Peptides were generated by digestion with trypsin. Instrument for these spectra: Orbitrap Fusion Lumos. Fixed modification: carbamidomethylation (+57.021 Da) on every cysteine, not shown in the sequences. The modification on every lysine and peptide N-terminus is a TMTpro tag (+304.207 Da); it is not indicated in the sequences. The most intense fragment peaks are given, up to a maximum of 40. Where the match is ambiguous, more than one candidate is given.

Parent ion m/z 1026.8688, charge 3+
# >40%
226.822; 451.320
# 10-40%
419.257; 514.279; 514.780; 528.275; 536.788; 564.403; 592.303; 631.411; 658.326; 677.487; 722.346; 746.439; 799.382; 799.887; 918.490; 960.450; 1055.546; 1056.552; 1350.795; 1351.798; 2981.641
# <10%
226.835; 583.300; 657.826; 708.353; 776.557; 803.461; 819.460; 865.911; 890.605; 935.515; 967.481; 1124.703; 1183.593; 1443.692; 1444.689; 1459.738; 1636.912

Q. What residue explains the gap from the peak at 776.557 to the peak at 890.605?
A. The gap equals 114.048 and corresponds to asparagine (N), which has a residue mass of 114.043.

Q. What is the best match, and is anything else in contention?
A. NIVDGN(+0.98)HQMEPGMPESFNVLLK
How sure: 99%

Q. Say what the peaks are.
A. b1 419.257, y1 451.320, b7++ 528.275, y2 564.403, b8-H2O++ 583.300, b8++ 592.303, b3 631.411, b9++ 657.826, b9++ 13C 658.326, y3 677.487, b10++ 722.346, b4 746.439, y4 776.557, b12++ 799.382, b12++ 13C 799.887, b5 803.461, y5 890.605, b6 918.490, b7 1055.546, b7 13C 1056.552, y7 1124.703, b8 1183.593, y9 1350.795, y9 13C 1351.798, b10 1443.692, b10 13C 1444.689

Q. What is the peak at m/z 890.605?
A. For m/z 890.605, the assignment is y5: the last 5 residues (NVLLK), charge 1+.

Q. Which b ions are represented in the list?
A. b1, b3, b4, b5, b6, b7, b8, b9, b10 and b12.

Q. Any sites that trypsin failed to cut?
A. The peptide contains none.

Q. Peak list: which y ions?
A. y1, y2, y3, y4, y5, y7 and y9.